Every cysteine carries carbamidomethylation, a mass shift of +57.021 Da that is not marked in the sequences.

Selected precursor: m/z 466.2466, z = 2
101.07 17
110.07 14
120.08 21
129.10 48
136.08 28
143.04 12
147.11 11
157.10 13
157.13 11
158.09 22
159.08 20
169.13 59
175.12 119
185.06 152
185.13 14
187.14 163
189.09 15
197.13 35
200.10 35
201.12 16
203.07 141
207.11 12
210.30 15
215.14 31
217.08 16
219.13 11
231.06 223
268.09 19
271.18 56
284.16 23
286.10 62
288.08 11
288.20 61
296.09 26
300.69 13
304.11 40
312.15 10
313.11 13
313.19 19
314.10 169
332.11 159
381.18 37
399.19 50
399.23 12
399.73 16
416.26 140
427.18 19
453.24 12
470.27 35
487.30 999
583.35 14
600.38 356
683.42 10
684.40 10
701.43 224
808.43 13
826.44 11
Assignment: DDTIAQLR
Estimated confidence: 99%
Mods: none; Monoisotopic mass: 930.4771 Da; Precursor neutral mass: 930.479 Da; Order not fixed by the main ion series: none
What each peak is:
101.07 17 Q immonium
110.07 14 ?
120.08 21 ?
129.10 48 ?
136.08 28 ?
143.04 12 ?
147.11 11 ?
157.10 13 ?
157.13 11 internal IA-CO
158.09 22 y1-NH3
159.08 20 ?
169.13 59 ?
175.12 119 y1
185.06 152 ?
185.13 14 internal IA
187.14 163 internal TI-CO
189.09 15 internal DT-CO
197.13 35 internal TI-H2O
200.10 35 internal AQ
201.12 16 ?
203.07 141 a2
207.11 12 ?
210.30 15 ?
215.14 31 internal TI
217.08 16 internal DT
219.13 11 ?
231.06 223 b2
268.09 19 ?
271.18 56 y2-NH3
284.16 23 ?
286.10 62 ?
288.08 11 ?
288.20 61 y2
296.09 26 ?
300.69 13 y5^2
304.11 40 a3
312.15 10 ?
313.11 13 ?
313.19 19 internal IAQ
314.10 169 b3-H2O
332.11 159 b3
381.18 37 ?
399.19 50 ?
399.23 12 y3-NH3
399.73 16 y7-H2O^2
416.26 140 y3
427.18 19 b4-H2O
453.24 12 ?
470.27 35 y4-NH3
487.30 999 y4
583.35 14 y5-NH3
600.38 356 y5
683.42 10 y6-H2O
684.40 10 y6-NH3
701.43 224 y6
808.43 13 ?
826.44 11 ?

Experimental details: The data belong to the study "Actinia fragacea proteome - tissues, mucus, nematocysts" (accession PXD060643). The material is from Actinia fragacea. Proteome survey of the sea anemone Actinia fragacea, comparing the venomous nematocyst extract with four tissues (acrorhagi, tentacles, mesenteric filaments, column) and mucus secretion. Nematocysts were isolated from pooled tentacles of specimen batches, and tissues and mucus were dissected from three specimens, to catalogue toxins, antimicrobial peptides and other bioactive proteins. Conditions of this sample: extract: SDT buffer protein extract, trypsin digest. The digest was prepared with trypsin. Run on Q Exactive HF.